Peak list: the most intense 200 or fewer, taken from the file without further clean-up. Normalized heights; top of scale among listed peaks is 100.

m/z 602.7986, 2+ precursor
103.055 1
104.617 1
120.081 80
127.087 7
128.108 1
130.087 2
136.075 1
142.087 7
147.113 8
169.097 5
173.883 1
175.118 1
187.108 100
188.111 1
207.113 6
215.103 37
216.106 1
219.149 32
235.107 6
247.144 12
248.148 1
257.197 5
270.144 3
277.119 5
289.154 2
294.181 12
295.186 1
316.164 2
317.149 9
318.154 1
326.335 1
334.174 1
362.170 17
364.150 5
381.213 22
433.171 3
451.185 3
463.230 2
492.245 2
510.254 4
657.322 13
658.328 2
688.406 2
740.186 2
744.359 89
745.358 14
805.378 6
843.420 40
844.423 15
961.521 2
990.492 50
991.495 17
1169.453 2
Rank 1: DVFVSFESFK
Confidence: 0.99
Competing matches: none close
Chemical formula: C58H81N11O17
Error: +1.2 ppm
Matched intensity: 90%
Bonds covered: 8 of 9
Explained peaks:
m/z 147.113: y1
m/z 294.181: y2
m/z 381.213: y3
m/z 510.254: y4
m/z 657.322: y5
m/z 744.359: y6
m/z 843.420: y7
m/z 990.492: y8
m/z 215.103: b2
m/z 362.170: b3
m/z 130.087: y1-NH3
m/z 492.245: y4-H2O
m/z 187.108: a2
m/z 334.174: a3
m/z 207.113: int SF-CO
m/z 219.149: int VF-CO
m/z 235.107: int SF
m/z 247.144: int VF
m/z 277.119: int FE
m/z 364.150: int SFE
m/z 451.185: int SFES
m/z 120.081: imm. F
m/z 188.111: a2 isotope
m/z 216.106: b2 isotope
m/z 248.148: int VF isotope
m/z 295.186: y2 isotope
m/z 658.328: y5 isotope
m/z 745.358: y6 isotope
m/z 844.423: y7 isotope
m/z 991.495: y8 isotope

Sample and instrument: Organism: Drosophila melanogaster. Conditions of this sample: strain: w1118; material: sperm from seminal vesicles; time: 7 days old; medium: cornmeal medium. The protease used was trypsin. Which instrument? Q Exactive.